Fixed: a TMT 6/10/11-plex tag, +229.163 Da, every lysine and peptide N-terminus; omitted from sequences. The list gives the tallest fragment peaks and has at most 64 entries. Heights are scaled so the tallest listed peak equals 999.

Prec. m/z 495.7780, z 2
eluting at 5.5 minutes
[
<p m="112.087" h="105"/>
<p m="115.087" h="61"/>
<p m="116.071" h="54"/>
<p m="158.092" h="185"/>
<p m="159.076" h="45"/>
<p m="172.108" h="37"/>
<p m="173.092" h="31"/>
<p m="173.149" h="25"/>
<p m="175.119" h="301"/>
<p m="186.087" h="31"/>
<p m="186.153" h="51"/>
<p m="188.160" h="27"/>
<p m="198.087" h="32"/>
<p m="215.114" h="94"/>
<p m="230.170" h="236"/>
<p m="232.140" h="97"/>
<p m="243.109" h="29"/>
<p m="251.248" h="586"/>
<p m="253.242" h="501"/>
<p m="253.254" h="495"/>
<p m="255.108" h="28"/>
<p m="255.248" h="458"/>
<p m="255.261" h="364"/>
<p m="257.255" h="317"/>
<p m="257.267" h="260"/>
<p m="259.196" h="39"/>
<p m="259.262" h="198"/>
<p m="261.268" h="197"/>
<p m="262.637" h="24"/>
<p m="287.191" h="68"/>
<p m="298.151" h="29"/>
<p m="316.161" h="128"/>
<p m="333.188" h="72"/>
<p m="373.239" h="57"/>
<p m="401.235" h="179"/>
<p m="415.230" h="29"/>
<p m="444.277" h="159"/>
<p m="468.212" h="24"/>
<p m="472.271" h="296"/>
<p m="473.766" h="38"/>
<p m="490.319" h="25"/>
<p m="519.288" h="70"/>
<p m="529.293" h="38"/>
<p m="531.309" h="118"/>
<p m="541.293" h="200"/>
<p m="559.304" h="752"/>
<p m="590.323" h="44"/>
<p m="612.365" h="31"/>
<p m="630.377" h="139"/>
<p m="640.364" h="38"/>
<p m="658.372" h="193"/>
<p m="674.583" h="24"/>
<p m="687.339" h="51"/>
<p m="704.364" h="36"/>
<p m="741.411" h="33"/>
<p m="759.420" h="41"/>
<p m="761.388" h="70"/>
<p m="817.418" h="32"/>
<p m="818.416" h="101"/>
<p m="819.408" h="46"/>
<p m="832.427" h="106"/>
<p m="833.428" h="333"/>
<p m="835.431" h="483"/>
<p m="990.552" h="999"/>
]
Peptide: GNASVTGR
ID confidence: fairly confident
PTMs: only the fixed ones; Molecular formula: C37[13C]4H72N13[15N]O14; Precursor error: -4.3 ppm; Cleavages seen: 7 of 7; Source protein: argininosuccinate synthase (KIW84_054050, A0A9D4WWL8); Residues: 427-434; Organism: Pisum sativum; Precursor neutral mass: 989.541 Da; Residues whose order the peaks leave open: none
Peak annotations: 175.119 y1 | 232.140 y2 | 333.188 y3 | 519.288 y5 | 590.323 y6 | 704.364 y7 | 287.191 b1 | 401.235 b2 | 472.271 b3 | 559.304 b4 | 658.372 b5 | 759.420 b6 | 158.092 y1-NH3 | 215.114 y2-NH3 | 316.161 y3-NH3 | 415.230 y4-NH3 | 687.339 y7-NH3 | 541.293 b4-H2O | 640.364 b5-H2O | 741.411 b6-H2O | 259.196 a1 | 373.239 a2 | 444.277 a3 | 531.309 a4 | 630.377 a5 | 990.552 parent | 112.087 imm. R-NH3 | 230.170 cleaved tag

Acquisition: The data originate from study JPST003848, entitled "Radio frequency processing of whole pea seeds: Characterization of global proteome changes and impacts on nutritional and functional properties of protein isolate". The sample analysed here came from Lathyrus oleraceus subsp. oleraceus. Cleavage enzyme: trypsin. The spectra were recorded on Q Exactive.